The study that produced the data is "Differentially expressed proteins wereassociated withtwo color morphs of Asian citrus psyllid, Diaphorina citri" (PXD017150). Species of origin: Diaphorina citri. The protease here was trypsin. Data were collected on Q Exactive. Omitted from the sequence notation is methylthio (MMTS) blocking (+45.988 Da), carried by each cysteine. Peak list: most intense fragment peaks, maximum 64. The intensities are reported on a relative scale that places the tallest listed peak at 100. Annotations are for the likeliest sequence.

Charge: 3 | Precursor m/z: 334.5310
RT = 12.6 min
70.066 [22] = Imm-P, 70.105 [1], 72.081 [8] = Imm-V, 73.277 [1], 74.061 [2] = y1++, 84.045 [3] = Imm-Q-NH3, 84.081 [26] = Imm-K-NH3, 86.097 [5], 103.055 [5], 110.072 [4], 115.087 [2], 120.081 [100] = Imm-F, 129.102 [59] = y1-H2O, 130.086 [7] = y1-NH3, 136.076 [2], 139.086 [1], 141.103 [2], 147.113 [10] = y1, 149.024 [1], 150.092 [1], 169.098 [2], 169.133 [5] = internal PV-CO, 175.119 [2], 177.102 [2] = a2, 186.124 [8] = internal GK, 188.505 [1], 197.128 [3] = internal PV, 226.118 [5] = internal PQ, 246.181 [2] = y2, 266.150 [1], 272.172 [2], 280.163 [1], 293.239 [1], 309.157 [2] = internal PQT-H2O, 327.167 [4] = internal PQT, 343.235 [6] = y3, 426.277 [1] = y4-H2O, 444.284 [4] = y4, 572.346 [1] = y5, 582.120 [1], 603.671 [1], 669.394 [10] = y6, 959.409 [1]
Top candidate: FGKPQTPVK, 99%
Modifications: none
Chemical formula: C47H76N12O12
Share of listed intensity explained: 87%
Bonds covered: 6 of 8
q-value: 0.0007
From protein: Conserved oligomeric Golgi complex subunit 4 (LOC103508486, A0A3Q0IRI8)
Observed mass: 1000.571 Da